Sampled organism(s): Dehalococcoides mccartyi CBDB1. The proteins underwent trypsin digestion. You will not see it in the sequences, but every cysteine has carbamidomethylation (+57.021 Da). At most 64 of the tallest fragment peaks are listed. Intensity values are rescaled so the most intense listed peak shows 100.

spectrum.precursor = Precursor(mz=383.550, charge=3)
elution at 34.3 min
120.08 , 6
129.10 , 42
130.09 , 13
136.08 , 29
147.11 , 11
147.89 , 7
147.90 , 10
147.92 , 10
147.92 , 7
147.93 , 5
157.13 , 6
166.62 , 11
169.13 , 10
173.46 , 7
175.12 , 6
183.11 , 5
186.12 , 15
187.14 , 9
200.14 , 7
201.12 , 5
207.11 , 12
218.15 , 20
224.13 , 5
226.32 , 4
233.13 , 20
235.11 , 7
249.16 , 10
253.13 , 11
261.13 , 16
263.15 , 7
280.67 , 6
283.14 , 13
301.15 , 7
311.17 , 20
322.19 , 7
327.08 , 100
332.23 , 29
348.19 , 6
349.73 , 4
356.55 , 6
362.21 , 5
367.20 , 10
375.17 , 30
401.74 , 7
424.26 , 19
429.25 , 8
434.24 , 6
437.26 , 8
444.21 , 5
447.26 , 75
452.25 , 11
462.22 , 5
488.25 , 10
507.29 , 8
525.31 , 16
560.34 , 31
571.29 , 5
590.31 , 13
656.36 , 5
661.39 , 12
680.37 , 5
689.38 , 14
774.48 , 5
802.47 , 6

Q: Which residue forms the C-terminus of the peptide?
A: Lysine, written K.

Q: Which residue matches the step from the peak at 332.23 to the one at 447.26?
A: With a residue mass of 115.03, aspartate (D) matches the gap of 115.03.

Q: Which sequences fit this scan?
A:
#1 M[+15.9949]INLTIDGKK | very strong, 99%

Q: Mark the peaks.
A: 129.10 is y1-H2O; 130.09 is y1-NH3; 147.11 is y1; 166.62 is y3²⁺; 224.13 is y4²⁺; 233.13 is a2; 261.13 is b2; 280.67 is y5²⁺; 301.15 is int(DGK); 311.17 is b3-CH4SO; 332.23 is y3; 362.21 is precursor-CH4SO³⁺; 375.17 is b3; 424.26 is b4-CH4SO; 429.25 is y4-H2O; 447.26 is y4; 488.25 is b4; 525.31 is b5-CH4SO; 560.34 is y5; 571.29 is b5-H2O; 661.39 is y6; 774.48 is y7

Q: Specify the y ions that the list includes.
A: y1, y3, y4, y5, y6 and y7.